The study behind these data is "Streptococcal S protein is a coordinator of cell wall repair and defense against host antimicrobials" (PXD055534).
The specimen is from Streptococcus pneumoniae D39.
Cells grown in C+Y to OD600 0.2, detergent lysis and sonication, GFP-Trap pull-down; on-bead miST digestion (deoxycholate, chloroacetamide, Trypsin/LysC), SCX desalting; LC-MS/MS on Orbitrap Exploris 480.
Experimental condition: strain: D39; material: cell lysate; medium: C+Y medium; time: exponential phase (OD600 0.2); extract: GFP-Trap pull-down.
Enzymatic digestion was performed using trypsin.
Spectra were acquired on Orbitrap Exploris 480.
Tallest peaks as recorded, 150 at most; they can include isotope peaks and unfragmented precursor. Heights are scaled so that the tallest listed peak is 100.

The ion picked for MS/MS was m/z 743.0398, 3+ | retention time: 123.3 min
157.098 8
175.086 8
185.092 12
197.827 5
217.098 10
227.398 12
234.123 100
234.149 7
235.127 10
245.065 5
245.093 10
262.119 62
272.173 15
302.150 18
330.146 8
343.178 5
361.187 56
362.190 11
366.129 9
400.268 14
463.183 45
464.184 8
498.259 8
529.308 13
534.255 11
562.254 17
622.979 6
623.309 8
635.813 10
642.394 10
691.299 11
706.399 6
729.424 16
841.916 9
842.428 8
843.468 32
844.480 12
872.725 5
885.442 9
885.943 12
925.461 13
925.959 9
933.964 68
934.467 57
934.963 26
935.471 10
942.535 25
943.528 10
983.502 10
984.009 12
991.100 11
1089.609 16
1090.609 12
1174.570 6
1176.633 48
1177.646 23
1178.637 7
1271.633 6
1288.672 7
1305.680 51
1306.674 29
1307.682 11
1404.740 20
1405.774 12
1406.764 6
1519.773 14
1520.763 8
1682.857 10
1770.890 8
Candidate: NFVPSYDVESFVNSIEKPR
Probability: 99%
Could also be: none
PTMs: none
Formula: C101H151N25O32
Monoisotopic mass: 2226.0957 Da
Intensity explained: 82%
Bond coverage: 16 of 18
Species: Streptococcus pneumoniae
Measured neutral mass: 2226.098 Da
Order not shown by the fragments: N1-F2, P18-R19
Fragment ions: a2+ 234.123, y16++ 933.964, b2+ 262.119, y16++ isotope 934.467, b3+ 361.187, y11+ 1305.680, y10+ 1176.633, internal-PSYD 463.183, y7+ 843.468, y11+ isotope 1306.674, y16++ 2nd isotope 934.963, y8+ 942.535, y10+ isotope 1177.646, y12+ 1404.740, internal-PSYDV 562.254, y6+ 729.424, y9+ 1089.609, y2+ 272.173, y13+ 1519.773, y3+ 400.268, y4+ 529.308, y16-NH3++ 925.461, y17++ isotope 984.009, y15++ isotope 885.943, y9+ isotope 1090.609, internal-PS 185.092, b3+ isotope 362.190, y11+ 2nd isotope 1307.682, b6-NH3+ 691.299, y16++ 3rd isotope 935.471, y17++ 983.502, a2+ isotope 235.127, y14+ 1682.857, y5+ 642.394, b2-NH3+ 245.093, y14++ 841.916, y16-NH3++ isotope 925.959, internal-SYD 366.129, y15++ 885.442, internal-PS-CO 157.098, internal-PSYD isotope 464.184, y16+++ isotope 623.309, y11-NH3+ 1288.672, y16+++ 622.979, b3-H2O+ 343.178